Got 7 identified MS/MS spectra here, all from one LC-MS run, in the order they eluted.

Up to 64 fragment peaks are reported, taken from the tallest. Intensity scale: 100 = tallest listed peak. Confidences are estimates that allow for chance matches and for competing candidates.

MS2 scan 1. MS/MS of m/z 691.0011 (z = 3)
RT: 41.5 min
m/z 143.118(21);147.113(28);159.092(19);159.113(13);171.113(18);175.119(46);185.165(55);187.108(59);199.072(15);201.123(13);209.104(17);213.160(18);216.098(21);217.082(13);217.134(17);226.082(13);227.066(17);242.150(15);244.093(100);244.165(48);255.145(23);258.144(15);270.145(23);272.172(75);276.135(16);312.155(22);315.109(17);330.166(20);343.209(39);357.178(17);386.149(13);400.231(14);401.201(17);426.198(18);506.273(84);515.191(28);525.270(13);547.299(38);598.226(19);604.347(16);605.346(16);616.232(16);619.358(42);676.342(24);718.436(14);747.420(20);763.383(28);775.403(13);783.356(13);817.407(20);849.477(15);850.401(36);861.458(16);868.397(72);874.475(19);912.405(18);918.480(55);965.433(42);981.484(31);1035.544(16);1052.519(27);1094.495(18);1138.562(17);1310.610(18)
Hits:
1. DQISVAFGDGYGNQIYAPR (confidence 99%)
Intensity explained: 39%; Bonds covered: 12 of 18; Measured neutral mass: 2069.981 Da
Fragment assignments:
m/z 143.118(21) [unknown];147.113(28) [unknown];159.092(19) [unknown];159.113(13) [unknown];171.113(18) [unknown];175.119(46) [y1];185.165(55) [unknown];187.108(59) [unknown];199.072(15) [unknown];201.123(13) [unknown];209.104(17) [unknown];213.160(18) [unknown];216.098(21) [a2];217.082(13) [unknown];217.134(17) [unknown];226.082(13) [b2-H2O];227.066(17) [b2-NH3];242.150(15) [unknown];244.093(100) [b2];244.165(48) [unknown];255.145(23) [y2-NH3];258.144(15) [int(SVA)];270.145(23) [unknown];272.172(75) [y2];276.135(16) [int(AFG)];312.155(22) [unknown];315.109(17) [unknown];330.166(20) [unknown];343.209(39) [y3];357.178(17) [b3];386.149(13) [unknown];400.231(14) [unknown];401.201(17) [unknown];426.198(18) [b4-H2O];506.273(84) [y4];515.191(28) [unknown];525.270(13) [b5-H2O];547.299(38) [unknown];598.226(19) [unknown];604.347(16) [unknown];605.346(16) [unknown];616.232(16) [unknown];619.358(42) [y5];676.342(24) [unknown];718.436(14) [unknown];747.420(20) [y6];763.383(28) [unknown];775.403(13) [unknown];783.356(13) [unknown];817.407(20) [unknown];849.477(15) [unknown];850.401(36) [unknown];861.458(16) [y7];868.397(72) [unknown];874.475(19) [unknown];912.405(18) [unknown];918.480(55) [y8];965.433(42) [unknown];981.484(31) [unknown];1035.544(16) [unknown];1052.519(27) [unknown];1094.495(18) [unknown];1138.562(17) [y10];1310.610(18) [y12]

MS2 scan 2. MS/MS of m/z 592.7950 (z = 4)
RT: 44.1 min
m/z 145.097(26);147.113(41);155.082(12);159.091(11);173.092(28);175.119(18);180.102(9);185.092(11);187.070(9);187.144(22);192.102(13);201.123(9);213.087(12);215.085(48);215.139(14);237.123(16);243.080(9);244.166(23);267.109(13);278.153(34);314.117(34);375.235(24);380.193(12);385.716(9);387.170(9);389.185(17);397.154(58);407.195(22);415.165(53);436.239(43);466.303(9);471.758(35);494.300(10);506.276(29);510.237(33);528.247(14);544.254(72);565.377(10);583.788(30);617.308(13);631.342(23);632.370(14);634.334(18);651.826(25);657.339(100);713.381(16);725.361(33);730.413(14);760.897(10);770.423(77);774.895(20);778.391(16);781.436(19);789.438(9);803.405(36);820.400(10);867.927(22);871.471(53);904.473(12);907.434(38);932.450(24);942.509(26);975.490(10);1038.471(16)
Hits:
1. VLRGFDEDVRDFVGEQMSLR (confidence 90%)
Intensity explained: 18%; Bonds covered: 9 of 19; Measured neutral mass: 2367.151 Da
Fragment assignments:
m/z 145.097(26) [unknown];147.113(41) [unknown];155.082(12) [unknown];159.091(11) [unknown];173.092(28) [unknown];175.119(18) [y1];180.102(9) [unknown];185.092(11) [unknown];187.070(9) [unknown];187.144(22) [unknown];192.102(13) [unknown];201.123(9) [unknown];213.087(12) [unknown];215.085(48) [unknown];215.139(14) [unknown];237.123(16) [unknown];243.080(9) [unknown];244.166(23) [unknown];267.109(13) [unknown];278.153(34) [unknown];314.117(34) [unknown];375.235(24) [y3];380.193(12) [unknown];385.716(9) [unknown];387.170(9) [unknown];389.185(17) [unknown];397.154(58) [unknown];407.195(22) [unknown];415.165(53) [unknown];436.239(43) [unknown];466.303(9) [unknown];471.758(35) [unknown];494.300(10) [unknown];506.276(29) [y4];510.237(33) [unknown];528.247(14) [unknown];544.254(72) [unknown];565.377(10) [unknown];583.788(30) [unknown];617.308(13) [y5-NH3];631.342(23) [unknown];632.370(14) [unknown];634.334(18) [y5];651.826(25) [b11^2];657.339(100) [unknown];713.381(16) [unknown];725.361(33) [b12^2];730.413(14) [unknown];760.897(10) [unknown];770.423(77) [unknown];774.895(20) [b13^2];778.391(16) [unknown];781.436(19) [unknown];789.438(9) [unknown];803.405(36) [b14^2];820.400(10) [y7];867.927(22) [b15^2];871.471(53) [unknown];904.473(12) [unknown];907.434(38) [unknown];932.450(24) [b8];942.509(26) [unknown];975.490(10) [unknown];1038.471(16) [unknown]

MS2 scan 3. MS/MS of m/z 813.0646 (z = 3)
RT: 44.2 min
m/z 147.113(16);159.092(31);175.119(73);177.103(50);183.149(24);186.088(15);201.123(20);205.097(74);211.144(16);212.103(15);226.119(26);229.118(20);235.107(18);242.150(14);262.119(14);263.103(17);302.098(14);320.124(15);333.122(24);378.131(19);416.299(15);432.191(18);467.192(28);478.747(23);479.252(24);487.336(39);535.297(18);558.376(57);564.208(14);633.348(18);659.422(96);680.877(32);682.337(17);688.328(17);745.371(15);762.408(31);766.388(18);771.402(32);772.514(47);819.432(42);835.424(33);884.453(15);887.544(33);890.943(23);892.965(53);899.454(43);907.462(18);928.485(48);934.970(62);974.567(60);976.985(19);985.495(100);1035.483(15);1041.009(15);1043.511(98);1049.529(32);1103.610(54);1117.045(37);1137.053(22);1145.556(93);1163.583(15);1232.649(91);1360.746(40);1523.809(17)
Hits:
1. FGFDDAFNYKEESDLTAALKR (confidence 99%)
Intensity explained: 62%; Bonds covered: 17 of 20; Measured neutral mass: 2436.172 Da
Fragment assignments:
m/z 147.113(16) [unknown];159.092(31) [unknown];175.119(73) [y1];177.103(50) [a2];183.149(24) [unknown];186.088(15) [unknown];201.123(20) [int(DL-CO)];205.097(74) [b2];211.144(16) [unknown];212.103(15) [unknown];226.119(26) [unknown];229.118(20) [int(DL)];235.107(18) [int(FD-CO)];242.150(14) [unknown];262.119(14) [int(FN)];263.103(17) [int(FD)];302.098(14) [int(DDA)];320.124(15) [int(GFD)];333.122(24) [unknown];378.131(19) [int(FDD)];416.299(15) [y3];432.191(18) [unknown];467.192(28) [b4];478.747(23) [unknown];479.252(24) [unknown];487.336(39) [y4];535.297(18) [unknown];558.376(57) [y5];564.208(14) [b5-H2O];633.348(18) [unknown];659.422(96) [y6];680.877(32) [y12^2];682.337(17) [unknown];688.328(17) [unknown];745.371(15) [unknown];762.408(31) [y13^2];766.388(18) [unknown];771.402(32) [unknown];772.514(47) [unknown];819.432(42) [y14^2];835.424(33) [unknown];884.453(15) [y15-NH3^2];887.544(33) [unknown];890.943(23) [unknown];892.965(53) [y15^2];899.454(43) [unknown];907.462(18) [unknown];928.485(48) [y16^2];934.970(62) [unknown];974.567(60) [y9];976.985(19) [y17-H2O^2];985.495(100) [unknown];1035.483(15) [unknown];1041.009(15) [unknown];1043.511(98) [y18^2];1049.529(32) [unknown];1103.610(54) [y10];1117.045(37) [y19^2];1137.053(22) [y20-NH3^2];1145.556(93) [y20^2];1163.583(15) [unknown];1232.649(91) [y11];1360.746(40) [y12];1523.809(17) [y13]

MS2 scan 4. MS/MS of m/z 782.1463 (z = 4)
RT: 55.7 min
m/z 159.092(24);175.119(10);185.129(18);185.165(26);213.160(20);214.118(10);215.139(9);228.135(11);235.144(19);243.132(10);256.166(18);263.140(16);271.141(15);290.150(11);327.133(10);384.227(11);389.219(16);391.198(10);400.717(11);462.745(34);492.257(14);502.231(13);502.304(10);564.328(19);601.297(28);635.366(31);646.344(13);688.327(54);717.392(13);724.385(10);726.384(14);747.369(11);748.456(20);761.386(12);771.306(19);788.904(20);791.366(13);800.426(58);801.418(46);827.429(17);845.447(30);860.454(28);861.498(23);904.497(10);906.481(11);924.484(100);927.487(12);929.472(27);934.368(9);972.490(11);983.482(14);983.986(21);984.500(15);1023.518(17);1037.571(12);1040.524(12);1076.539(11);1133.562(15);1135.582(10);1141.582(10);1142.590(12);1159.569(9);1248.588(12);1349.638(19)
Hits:
1. IAAFVPNDGC(+57.02)LNYIEENDEVLIAGFGRK with an M+1 precursor (confidence 90%)
Intensity explained: 16%; Bonds covered: 10 of 27; Measured neutral mass: 3124.556 Da (M+1 peak)
Fragment assignments:
m/z 159.092(24) [unknown];175.119(10) [unknown];185.129(18) [b2];185.165(26) [unknown];213.160(20) [unknown];214.118(10) [unknown];215.139(9) [unknown];228.135(11) [unknown];235.144(19) [unknown];243.132(10) [unknown];256.166(18) [b3];263.140(16) [unknown];271.141(15) [unknown];290.150(11) [unknown];327.133(10) [unknown];384.227(11) [unknown];389.219(16) [unknown];391.198(10) [unknown];400.717(11) [unknown];462.745(34) [unknown];492.257(14) [unknown];502.231(13) [unknown];502.304(10) [b5];564.328(19) [y5];601.297(28) [unknown];635.366(31) [y6];646.344(13) [unknown];688.327(54) [unknown];717.392(13) [unknown];724.385(10) [y13^2];726.384(14) [unknown];747.369(11) [y19^3];748.456(20) [y7];761.386(12) [unknown];771.306(19) [unknown];788.904(20) [y14^2];791.366(13) [unknown];800.426(58) [unknown];801.418(46) [unknown];827.429(17) [unknown];845.447(30) [y15^2];860.454(28) [unknown];861.498(23) [unknown];904.497(10) [unknown];906.481(11) [unknown];924.484(100) [unknown];927.487(12) [unknown];929.472(27) [unknown];934.368(9) [unknown];972.490(11) [unknown];983.482(14) [unknown];983.986(21) [unknown];984.500(15) [unknown];1023.518(17) [unknown];1037.571(12) [unknown];1040.524(12) [unknown];1076.539(11) [unknown];1133.562(15) [unknown];1135.582(10) [unknown];1141.582(10) [unknown];1142.590(12) [unknown];1159.569(9) [unknown];1248.588(12) [unknown];1349.638(19) [unknown]

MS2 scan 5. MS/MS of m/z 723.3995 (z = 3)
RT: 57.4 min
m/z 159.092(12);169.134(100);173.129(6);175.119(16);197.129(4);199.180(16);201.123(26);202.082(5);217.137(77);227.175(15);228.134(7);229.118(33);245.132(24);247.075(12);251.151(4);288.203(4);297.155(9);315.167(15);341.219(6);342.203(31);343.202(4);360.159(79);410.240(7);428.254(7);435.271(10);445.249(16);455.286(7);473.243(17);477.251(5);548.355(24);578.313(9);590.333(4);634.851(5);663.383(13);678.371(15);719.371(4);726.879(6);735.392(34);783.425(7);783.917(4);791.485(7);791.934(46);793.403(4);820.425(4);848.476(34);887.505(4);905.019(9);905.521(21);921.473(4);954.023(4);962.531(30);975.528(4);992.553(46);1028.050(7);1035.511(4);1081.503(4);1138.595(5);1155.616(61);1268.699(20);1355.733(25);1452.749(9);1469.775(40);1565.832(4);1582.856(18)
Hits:
1. LMDIIINSLYSNKDIFLR (confidence 99%)
Intensity explained: 84%; Bonds covered: 17 of 17; Measured neutral mass: 2167.177 Da
Fragment assignments:
m/z 159.092(12) [unknown];169.134(100) [unknown];173.129(6) [int(SL-CO)];175.119(16) [y1];197.129(4) [unknown];199.180(16) [int(II-CO)];201.123(26) [int(SL)];202.082(5) [int(NS)];217.137(77) [a2];227.175(15) [int(II)];228.134(7) [int(IN)];229.118(33) [int(DI)];245.132(24) [b2];247.075(12) [int(MD)];251.151(4) [unknown];288.203(4) [y2];297.155(9) [int(INS-H2O)];315.167(15) [int(INS)];341.219(6) [int(IIN)];342.203(31) [int(DII)];343.202(4) [unknown];360.159(79) [b3];410.240(7) [unknown];428.254(7) [unknown];435.271(10) [y3];445.249(16) [a4];455.286(7) [int(DIII)];473.243(17) [b4];477.251(5) [unknown];548.355(24) [y4];578.313(9) [y9^2];590.333(4) [unknown];634.851(5) [y10^2];663.383(13) [y5];678.371(15) [y11^2];719.371(4) [unknown];726.879(6) [y12-NH3^2];735.392(34) [y12^2];783.425(7) [y13-NH3^2];783.917(4) [unknown];791.485(7) [y6];791.934(46) [y13^2];793.403(4) [unknown];820.425(4) [unknown];848.476(34) [y14^2];887.505(4) [y7-H2O];905.019(9) [y15^2];905.521(21) [y7];921.473(4) [unknown];954.023(4) [y16-NH3^2];962.531(30) [y16^2];975.528(4) [y8-NH3];992.553(46) [y8];1028.050(7) [y17^2];1035.511(4) [unknown];1081.503(4) [unknown];1138.595(5) [y9-NH3];1155.616(61) [y9];1268.699(20) [y10];1355.733(25) [y11];1452.749(9) [y12-NH3];1469.775(40) [y12];1565.832(4) [y13-NH3];1582.856(18) [y13]

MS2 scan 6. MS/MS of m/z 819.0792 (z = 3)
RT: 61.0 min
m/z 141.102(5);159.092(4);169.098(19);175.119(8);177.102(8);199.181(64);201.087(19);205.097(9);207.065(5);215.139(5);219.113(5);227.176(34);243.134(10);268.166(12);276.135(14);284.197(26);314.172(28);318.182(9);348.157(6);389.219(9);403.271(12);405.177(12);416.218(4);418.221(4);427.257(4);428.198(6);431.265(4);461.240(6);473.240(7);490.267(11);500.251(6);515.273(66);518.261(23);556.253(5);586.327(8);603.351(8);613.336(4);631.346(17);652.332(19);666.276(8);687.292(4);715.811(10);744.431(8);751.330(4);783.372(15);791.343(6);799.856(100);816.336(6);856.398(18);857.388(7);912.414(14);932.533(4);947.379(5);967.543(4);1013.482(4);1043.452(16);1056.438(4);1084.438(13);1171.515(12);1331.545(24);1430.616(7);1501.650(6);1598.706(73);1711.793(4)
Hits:
1. LLGFAELIPAVC(+57.02)QMEMHPGWR (confidence 99%)
Intensity explained: 88%; Bonds covered: 17 of 20; Measured neutral mass: 2454.216 Da
Fragment assignments:
m/z 141.102(5) [int(PA-CO)];159.092(4) [immonium W];169.098(19) [int(PA)];175.119(8) [y1];177.102(8) [int(GF-CO)];199.181(64) [a2];201.087(19) [int(AE)];205.097(9) [int(GF)];207.065(5) [unknown];215.139(5) [int(EL-CO)];219.113(5) [int(FA)];227.176(34) [b2];243.134(10) [int(EL)];268.166(12) [int(PAV)];276.135(14) [int(GFA)];284.197(26) [b3];314.172(28) [int(AEL)];318.182(9) [int(LGF)];348.157(6) [int(FAE)];389.219(9) [int(LGFA)];403.271(12) [a4];405.177(12) [int(GFAE)];416.218(4) [unknown];418.221(4) [y3];427.257(4) [int(AELI)];428.198(6) [int(PAVC(+57.02))];431.265(4) [b4];461.240(6) [int(FAEL)];473.240(7) [unknown];490.267(11) [unknown];500.251(6) [unknown];515.273(66) [y4];518.261(23) [unknown];556.253(5) [int(PAVC(+57.02)Q)];586.327(8) [unknown];603.351(8) [a6];613.336(4) [b6-H2O];631.346(17) [b6];652.332(19) [y5];666.276(8) [y10^2];687.292(4) [int(PAVC(+57.02)QM)];715.811(10) [y11^2];744.431(8) [b7];751.330(4) [y12^2];783.372(15) [y6];791.343(6) [y13-NH3^2];799.856(100) [y13^2];816.336(6) [unknown];856.398(18) [y14^2];857.388(7) [unknown];912.414(14) [y7];932.533(4) [unknown];947.379(5) [unknown];967.543(4) [unknown];1013.482(4) [unknown];1043.452(16) [y8];1056.438(4) [unknown];1084.438(13) [unknown];1171.515(12) [y9];1331.545(24) [y10];1430.616(7) [y11];1501.650(6) [y12];1598.706(73) [y13];1711.793(4) [y14]

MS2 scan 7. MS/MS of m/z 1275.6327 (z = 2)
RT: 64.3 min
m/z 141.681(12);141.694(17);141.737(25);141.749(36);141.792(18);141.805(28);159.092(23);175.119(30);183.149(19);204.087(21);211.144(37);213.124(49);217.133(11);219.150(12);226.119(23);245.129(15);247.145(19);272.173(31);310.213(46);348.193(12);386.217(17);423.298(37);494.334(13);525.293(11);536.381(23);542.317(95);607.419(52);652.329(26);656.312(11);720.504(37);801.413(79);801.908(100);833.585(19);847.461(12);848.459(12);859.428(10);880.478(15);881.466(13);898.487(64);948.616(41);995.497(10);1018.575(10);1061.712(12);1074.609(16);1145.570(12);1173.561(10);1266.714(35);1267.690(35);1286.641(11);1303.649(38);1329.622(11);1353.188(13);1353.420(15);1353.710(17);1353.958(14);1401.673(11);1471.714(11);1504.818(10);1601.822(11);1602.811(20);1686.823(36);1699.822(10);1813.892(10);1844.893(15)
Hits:
1. VFTMNLSAPFIC(+57.02)EFFKDVQEK (confidence 90%)
Intensity explained: 7%; Bonds covered: 5 of 20; Measured neutral mass: 2549.251 Da
Fragment assignments:
m/z 141.681(12) [unknown];141.694(17) [unknown];141.737(25) [unknown];141.749(36) [unknown];141.792(18) [unknown];141.805(28) [unknown];159.092(23) [unknown];175.119(30) [unknown];183.149(19) [unknown];204.087(21) [unknown];211.144(37) [unknown];213.124(49) [unknown];217.133(11) [unknown];219.150(12) [a2];226.119(23) [unknown];245.129(15) [unknown];247.145(19) [b2];272.173(31) [unknown];310.213(46) [unknown];348.193(12) [b3];386.217(17) [unknown];423.298(37) [unknown];494.334(13) [unknown];525.293(11) [unknown];536.381(23) [unknown];542.317(95) [unknown];607.419(52) [unknown];652.329(26) [unknown];656.312(11) [y10-H2O^2];720.504(37) [unknown];801.413(79) [unknown];801.908(100) [unknown];833.585(19) [unknown];847.461(12) [unknown];848.459(12) [unknown];859.428(10) [unknown];880.478(15) [unknown];881.466(13) [unknown];898.487(64) [unknown];948.616(41) [unknown];995.497(10) [unknown];1018.575(10) [unknown];1061.712(12) [unknown];1074.609(16) [unknown];1145.570(12) [unknown];1173.561(10) [unknown];1266.714(35) [unknown];1267.690(35) [unknown];1286.641(11) [unknown];1303.649(38) [unknown];1329.622(11) [y10];1353.188(13) [unknown];1353.420(15) [unknown];1353.710(17) [unknown];1353.958(14) [unknown];1401.673(11) [unknown];1471.714(11) [unknown];1504.818(10) [unknown];1601.822(11) [unknown];1602.811(20) [unknown];1686.823(36) [y13];1699.822(10) [unknown];1813.892(10) [unknown];1844.893(15) [y15]

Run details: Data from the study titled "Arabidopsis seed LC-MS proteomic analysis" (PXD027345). Species: Arabidopsis thaliana. The study follows total protein levels in Arabidopsis seeds at five physiological stages of germination: dry seed and 6, 26, 48 and 72 hours after imbibition, each in three biological replicates. The proteome was compared with total and polysome-associated mRNA from the same extracts to test whether changes in polysome association precede changes in protein abundance. Recorded for this sample: strain: Columbia-0; material: germinating seeds; genotype: wild type; extract: total protein, chloroform/methanol precipitation, tryptic digest. The digest was prepared with trypsin. Measured on Q Exactive HF (HCD).